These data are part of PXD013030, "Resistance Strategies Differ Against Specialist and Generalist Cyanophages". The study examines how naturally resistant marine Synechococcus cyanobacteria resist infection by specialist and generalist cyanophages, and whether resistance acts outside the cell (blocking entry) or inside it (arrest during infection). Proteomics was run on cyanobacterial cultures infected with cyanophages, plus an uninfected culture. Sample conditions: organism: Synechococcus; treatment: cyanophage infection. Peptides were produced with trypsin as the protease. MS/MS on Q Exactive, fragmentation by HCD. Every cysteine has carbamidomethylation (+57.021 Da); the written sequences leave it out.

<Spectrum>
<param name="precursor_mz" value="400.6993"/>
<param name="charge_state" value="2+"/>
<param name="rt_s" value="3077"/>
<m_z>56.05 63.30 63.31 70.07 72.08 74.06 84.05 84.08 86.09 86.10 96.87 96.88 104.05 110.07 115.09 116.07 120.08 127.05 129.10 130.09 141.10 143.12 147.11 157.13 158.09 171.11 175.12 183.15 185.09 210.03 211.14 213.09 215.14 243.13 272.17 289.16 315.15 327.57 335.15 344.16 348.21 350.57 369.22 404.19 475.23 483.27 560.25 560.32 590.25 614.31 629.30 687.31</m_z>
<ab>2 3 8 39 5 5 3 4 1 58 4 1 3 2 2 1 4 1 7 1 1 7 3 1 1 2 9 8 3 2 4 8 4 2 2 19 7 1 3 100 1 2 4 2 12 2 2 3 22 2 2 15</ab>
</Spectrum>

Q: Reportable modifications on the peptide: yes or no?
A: Modifications to report: none.

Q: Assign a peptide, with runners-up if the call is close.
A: LPDADNR, 99%

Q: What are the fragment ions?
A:
imm. P 70.07
imm. L/I 86.10
y1-NH3 158.09
y1 175.12
a2 183.15
PD-CO internal 185.09
b2 211.14
PD internal 213.09
y2 289.16
y6-H2O++ 335.15
y6++ 344.16
y3 404.19
y4 475.23
y5 590.25
y6 687.31